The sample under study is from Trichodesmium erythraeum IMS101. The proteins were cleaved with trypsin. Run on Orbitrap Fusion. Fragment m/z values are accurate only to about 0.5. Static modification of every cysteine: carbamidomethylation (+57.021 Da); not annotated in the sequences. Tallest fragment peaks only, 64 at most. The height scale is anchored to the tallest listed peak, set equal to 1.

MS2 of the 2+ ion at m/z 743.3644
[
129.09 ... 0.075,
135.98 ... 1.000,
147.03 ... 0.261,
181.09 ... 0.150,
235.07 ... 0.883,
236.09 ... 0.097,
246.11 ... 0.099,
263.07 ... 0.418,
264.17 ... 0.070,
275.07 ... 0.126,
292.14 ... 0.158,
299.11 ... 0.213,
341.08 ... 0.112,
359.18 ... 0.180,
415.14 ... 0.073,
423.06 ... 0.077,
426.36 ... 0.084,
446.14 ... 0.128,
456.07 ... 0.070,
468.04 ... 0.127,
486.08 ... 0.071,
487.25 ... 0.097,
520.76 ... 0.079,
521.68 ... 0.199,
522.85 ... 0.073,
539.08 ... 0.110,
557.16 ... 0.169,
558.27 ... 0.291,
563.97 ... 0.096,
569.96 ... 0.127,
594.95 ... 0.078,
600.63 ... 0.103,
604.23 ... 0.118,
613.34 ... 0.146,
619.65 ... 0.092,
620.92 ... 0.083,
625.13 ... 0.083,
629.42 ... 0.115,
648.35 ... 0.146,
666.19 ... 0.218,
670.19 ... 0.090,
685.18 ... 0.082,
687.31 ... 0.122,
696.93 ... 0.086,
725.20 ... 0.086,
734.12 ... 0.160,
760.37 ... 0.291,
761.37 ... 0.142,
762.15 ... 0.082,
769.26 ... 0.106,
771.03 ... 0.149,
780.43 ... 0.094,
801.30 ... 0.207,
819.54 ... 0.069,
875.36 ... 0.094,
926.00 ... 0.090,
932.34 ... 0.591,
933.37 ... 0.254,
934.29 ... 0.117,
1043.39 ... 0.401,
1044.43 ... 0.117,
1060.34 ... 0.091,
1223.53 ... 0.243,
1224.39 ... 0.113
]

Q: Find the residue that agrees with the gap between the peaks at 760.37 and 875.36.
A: Between the peaks lies a gap of 114.99, matching aspartate (D), for which the residue mass is 115.03.

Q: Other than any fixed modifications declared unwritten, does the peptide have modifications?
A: No modification to report.

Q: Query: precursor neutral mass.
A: M = (m/z − 1.00728) × 2 = 1484.714 Da.

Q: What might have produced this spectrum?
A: VYYQGDSDAQLVK
Confidence in the match: 99%

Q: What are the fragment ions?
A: 135.98 is imm Y | 235.07 is a2 | 932.34 is y9 | 263.07 is b2 | 1043.39 is y10-NH3 | 558.27 is y5 | 760.37 is y7 | 147.03 is y1 | 933.37 is y9 iso1 | 1223.53 is y11 | 359.18 is y3 | 761.37 is y7 iso1 | 1044.43 is y10-NH3 iso1 | 1224.39 is y11 iso1 | 246.11 is y2 | 487.25 is y4 | 875.36 is y8 | 1060.34 is y10 | 129.09 is y1-H2O

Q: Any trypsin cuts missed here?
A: None present.

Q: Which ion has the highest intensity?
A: At m/z 135.98: imm Y, corresponding to the immonium ion of tyrosine.

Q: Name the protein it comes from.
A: Fe-S metabolism associated SufE (Tery_4443, Q10WE4), residues 66 to 78.